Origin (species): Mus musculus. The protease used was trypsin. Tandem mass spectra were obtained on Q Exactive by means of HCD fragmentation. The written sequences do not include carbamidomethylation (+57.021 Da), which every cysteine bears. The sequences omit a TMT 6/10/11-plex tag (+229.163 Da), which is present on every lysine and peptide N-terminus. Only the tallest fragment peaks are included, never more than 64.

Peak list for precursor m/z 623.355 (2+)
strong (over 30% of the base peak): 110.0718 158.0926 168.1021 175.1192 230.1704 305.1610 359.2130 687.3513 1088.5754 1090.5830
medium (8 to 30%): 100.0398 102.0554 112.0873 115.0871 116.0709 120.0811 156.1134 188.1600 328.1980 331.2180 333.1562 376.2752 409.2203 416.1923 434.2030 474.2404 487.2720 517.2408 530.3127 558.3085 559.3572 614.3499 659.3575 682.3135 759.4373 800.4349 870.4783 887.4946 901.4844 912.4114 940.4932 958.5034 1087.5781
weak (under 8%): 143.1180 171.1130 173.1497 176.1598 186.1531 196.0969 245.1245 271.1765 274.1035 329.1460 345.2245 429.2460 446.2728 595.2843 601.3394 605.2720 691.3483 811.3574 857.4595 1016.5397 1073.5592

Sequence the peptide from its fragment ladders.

At charge 2+, a precursor m/z of 623.355 gives a neutral mass of 1244.695 Da.

Starting from water plus a proton (19.018), the y series reads from the C-terminus:
y1 175.1192: +156.1014 = R
y3 345.2245: +170.1053 = maybe A + V, or G + L/I; order not shown
y4 446.2728: +101.0483 = T
y5 559.3572: +113.0844 = L/I
y7 759.4373: +200.0801 = maybe A + E; order not shown
y8 887.4946: +128.0573 = Q
Delta (MH+ - last y): 358.21 = E with the terminal +229.16

b series, N-terminal end first, starting from the mass of a proton (1.007):
b1 359.2130: +358.2057 = E with the terminal +229.16
b2 487.2720: +128.0590 = Q
b3 558.3085: +71.0365 = A
b4 687.3513: +129.0428 = E
b5 800.4349: +113.0836 = L/I
b6 901.4844: +101.0495 = T
b7 958.5034: +57.0190 = G
Last b -> MH+ - H2O (whole peptide): 269.19 = maybe L/I + R; order not shown

b 958.5034 plus y 175.1192 differs from the neutral mass plus two protons by 113.09 = L/I

The matched peptide reads EQAELTGLR and has a calculated mass of 1244.693 Da. Telling L from I takes more than these masses.

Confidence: high
Assigned peaks:
y1 175.1192
y3 345.2245
y4 446.2728
y5 559.3572
y7 759.4373
y8 887.4946
b1 359.2130
b2 487.2720
b3 558.3085
b4 687.3513
b5 800.4349
b6 901.4844
b7 958.5034
y1-NH3 158.0926
y2-NH3 271.1765
y3-NH3 328.1980
y4-NH3 429.2460
b7-H2O 940.4932
a1 331.2180
a3 530.3127
a4 659.3575
prec-H2O 2+ 614.3499
int. QAE 329.1460
immonium E 102.0554
immonium R-NH3 112.0873
tag ion 230.1704